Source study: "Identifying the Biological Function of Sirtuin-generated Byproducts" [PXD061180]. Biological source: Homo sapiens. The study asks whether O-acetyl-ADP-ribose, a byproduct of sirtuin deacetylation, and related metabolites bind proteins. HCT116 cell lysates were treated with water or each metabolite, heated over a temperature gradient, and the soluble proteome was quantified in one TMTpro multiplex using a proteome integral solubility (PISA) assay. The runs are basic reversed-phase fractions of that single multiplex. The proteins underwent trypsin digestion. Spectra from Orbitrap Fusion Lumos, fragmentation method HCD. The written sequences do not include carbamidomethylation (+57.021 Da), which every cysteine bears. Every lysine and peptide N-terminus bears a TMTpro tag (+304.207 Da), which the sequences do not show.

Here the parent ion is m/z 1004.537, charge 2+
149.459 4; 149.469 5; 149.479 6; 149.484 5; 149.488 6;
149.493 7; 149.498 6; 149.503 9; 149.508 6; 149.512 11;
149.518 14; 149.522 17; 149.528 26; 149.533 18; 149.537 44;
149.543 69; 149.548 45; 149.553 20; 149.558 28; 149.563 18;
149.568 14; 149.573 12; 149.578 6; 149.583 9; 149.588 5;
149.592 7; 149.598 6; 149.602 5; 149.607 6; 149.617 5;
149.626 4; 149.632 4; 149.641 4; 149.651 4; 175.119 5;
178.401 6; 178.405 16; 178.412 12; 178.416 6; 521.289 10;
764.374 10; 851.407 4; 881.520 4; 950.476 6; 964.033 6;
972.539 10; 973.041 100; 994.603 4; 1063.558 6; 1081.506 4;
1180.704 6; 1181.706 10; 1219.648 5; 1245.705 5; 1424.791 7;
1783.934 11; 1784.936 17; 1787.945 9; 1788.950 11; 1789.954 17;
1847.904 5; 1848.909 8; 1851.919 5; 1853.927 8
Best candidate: TDQDSVIGVSPAVM(+15.99)IR
Match probability: 0.90
Mods: oxidation on M14 | Formula: C79[13C]7H147N21[15N]2O29S | Theoretical neutral mass: 2007.0631 Da | Matched intensity: 9% | Cleavages seen: 7 of 15 | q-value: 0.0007 | From protein: MAP kinase-activating death domain protein (MADD, Q8WXG6) | Organism: Homo sapiens
Assigned peaks:
m/z 175.119: y_1
m/z 521.289: b_2
m/z 764.374: b_4
m/z 851.407: b_5
m/z 881.520: y_9-CH4SO
m/z 950.476: b_6
m/z 972.539: precursor-CH4SO++
m/z 994.603: y_10-CH4SO
m/z 1063.558: b_7
m/z 1180.704: y_12-CH4SO
m/z 1219.648: b_9